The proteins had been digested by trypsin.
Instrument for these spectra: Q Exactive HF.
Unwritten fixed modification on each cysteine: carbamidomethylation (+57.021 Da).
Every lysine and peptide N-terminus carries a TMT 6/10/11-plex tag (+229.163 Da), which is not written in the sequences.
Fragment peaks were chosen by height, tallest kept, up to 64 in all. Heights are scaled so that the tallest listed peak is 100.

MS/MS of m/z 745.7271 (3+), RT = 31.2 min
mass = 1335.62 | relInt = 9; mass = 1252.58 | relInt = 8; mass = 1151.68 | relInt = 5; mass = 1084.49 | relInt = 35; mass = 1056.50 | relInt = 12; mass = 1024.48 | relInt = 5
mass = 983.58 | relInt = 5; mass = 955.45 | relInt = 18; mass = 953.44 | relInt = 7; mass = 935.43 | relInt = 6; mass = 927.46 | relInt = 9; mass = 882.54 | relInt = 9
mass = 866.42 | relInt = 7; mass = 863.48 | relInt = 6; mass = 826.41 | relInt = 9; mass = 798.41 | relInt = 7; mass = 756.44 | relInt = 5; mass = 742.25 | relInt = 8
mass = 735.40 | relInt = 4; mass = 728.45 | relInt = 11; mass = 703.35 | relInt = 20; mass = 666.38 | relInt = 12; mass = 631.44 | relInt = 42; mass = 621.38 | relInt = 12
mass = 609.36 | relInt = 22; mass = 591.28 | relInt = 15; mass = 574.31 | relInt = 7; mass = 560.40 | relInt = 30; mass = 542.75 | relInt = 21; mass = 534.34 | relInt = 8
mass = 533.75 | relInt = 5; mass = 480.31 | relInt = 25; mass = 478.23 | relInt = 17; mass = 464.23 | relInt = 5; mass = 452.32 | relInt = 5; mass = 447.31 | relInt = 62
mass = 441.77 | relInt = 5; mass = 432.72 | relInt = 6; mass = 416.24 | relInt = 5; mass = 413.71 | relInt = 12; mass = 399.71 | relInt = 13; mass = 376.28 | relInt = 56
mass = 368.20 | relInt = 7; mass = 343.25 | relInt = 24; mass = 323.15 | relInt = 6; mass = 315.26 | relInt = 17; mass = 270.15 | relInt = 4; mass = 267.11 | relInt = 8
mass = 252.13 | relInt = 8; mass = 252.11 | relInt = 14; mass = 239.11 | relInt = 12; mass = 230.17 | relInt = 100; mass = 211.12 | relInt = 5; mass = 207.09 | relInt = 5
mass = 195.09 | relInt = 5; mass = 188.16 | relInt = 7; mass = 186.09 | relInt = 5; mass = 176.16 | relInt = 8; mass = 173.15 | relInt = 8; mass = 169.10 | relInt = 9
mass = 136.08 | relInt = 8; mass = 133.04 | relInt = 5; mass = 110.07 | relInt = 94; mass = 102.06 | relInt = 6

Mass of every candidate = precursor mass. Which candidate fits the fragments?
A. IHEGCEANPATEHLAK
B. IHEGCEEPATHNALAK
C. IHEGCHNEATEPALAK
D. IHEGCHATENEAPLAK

The peptide is IHEGCEEPATHNALAK (B).

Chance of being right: 0.99
Labelled peaks: 102.06 -> imm(E), 110.07 -> imm(H), 133.04 -> imm(C(cam)), 169.10 -> int. PA, 186.09 -> int. NA, 211.12 -> int. TH-CO, 230.17 -> whole tag, 239.11 -> int. TH, 252.11 -> int. HN, 252.13 -> int. PAT-H2O, 267.11 -> int. HE, 270.15 -> int. PAT, 315.26 -> a1, 323.15 -> int. HNA, 343.25 -> b1, 376.28 -> y1, 413.71 -> b5^2, 441.77 -> y6^2, 447.31 -> y2, 452.32 -> a2, 478.23 -> b6^2, 480.31 -> b2, 533.75 -> b7-H2O^2, 542.75 -> b7^2, 560.40 -> y3, 591.28 -> b8^2, 609.36 -> b3, 631.44 -> y4, 666.38 -> b4, 728.45 -> y5-NH3, 798.41 -> a5, 826.41 -> b5, 882.54 -> y6, 927.46 -> a6, 955.45 -> b6, 983.58 -> y7, 1056.50 -> a7, 1084.49 -> b7, 1151.68 -> y9, 1252.58 -> b9, 1335.62 -> b10-H2O